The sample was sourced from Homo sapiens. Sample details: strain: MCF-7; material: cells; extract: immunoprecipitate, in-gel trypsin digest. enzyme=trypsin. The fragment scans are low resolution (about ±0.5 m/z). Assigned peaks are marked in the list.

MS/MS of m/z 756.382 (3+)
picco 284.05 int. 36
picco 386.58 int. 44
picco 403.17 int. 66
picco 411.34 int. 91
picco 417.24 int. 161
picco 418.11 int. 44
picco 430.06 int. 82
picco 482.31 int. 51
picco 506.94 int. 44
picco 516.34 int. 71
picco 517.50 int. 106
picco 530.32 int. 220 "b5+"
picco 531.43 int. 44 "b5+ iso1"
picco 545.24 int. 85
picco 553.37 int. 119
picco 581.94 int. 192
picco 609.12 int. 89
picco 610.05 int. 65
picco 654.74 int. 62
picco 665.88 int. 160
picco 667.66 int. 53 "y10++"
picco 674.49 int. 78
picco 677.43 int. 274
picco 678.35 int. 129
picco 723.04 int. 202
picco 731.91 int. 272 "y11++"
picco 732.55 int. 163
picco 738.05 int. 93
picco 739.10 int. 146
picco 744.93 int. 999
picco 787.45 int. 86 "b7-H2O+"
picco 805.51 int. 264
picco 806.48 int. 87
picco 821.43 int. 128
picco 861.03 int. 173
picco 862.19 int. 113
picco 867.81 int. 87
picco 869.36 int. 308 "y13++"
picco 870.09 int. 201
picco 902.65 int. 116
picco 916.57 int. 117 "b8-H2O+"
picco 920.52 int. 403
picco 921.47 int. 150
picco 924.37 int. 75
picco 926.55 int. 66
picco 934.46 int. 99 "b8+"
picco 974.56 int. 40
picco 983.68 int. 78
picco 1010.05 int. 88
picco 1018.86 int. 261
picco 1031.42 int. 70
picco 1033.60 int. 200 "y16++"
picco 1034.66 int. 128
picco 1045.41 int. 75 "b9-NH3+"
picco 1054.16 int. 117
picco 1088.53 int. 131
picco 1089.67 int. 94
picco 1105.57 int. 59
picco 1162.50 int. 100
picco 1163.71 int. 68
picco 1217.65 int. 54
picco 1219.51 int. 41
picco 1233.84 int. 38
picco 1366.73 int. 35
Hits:
  SNSIQQM[Oxidation]EQLNRRYQSIR | highly likely, 90%
Chemical formula: C92H155N33O32S; Monoisotopic mass: 2266.1237 Da; Explained intensity: 18%; Bonds covered: 4 of 17; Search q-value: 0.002; Protein match: E3 ubiquitin-protein ligase HECW2 (HECW2, Q9P2P5); Species: Homo sapiens